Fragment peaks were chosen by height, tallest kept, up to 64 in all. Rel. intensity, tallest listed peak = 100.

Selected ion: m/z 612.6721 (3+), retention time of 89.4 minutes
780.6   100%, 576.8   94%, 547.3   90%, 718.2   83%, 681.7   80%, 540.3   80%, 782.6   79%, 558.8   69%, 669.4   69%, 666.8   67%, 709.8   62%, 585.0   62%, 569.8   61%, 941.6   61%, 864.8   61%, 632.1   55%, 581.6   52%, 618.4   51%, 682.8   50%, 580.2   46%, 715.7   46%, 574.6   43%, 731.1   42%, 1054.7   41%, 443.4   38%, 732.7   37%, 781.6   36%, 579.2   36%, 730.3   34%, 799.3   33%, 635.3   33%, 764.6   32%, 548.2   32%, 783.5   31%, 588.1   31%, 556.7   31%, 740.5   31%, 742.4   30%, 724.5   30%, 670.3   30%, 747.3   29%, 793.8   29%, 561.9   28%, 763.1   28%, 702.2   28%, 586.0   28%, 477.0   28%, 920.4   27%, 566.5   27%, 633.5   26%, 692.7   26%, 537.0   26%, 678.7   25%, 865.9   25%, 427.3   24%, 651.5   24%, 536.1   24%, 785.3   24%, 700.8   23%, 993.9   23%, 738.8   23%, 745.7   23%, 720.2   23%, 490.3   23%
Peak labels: y3 at 427.3, y8++ at 477.0, y4 at 540.3, y5 at 669.4, y5 M+1 at 670.3, b6 at 742.4, y6 at 782.6, y6 M+1 at 783.5, b9 at 941.6, b10 at 1054.7
Peptide candidates: {"RIEELTAAGLLELHDR": 0.99}
Formula: C79H134N24O26
Calculated mass: 1834.9901 Da
Mass error: +2.4 ppm
Intensity explained: 18%
Bond coverage: 7 of 15
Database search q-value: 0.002
Protein match: Helix-turn-helix domain-containing protein (FQA18_03550, A0A558GDY5)
Protein positions: 45-60
Measured neutral mass: 1834.994 Da
Residues the ladder does not order: R1-T6, H14-R16

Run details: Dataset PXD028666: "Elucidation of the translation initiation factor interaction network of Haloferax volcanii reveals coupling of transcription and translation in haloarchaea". Derived from Haloferax volcanii. Conditions of this sample: material: cytoplasmic extract, nickel affinity eluate; extract: His6-tag co-affinity isolation, tryptic digest. The peptides result from digestion with trypsin. The measurements used LTQ Orbitrap Velos as the mass spectrometer and CID for fragmentation. Fragment m/z values are accurate only to about 0.5.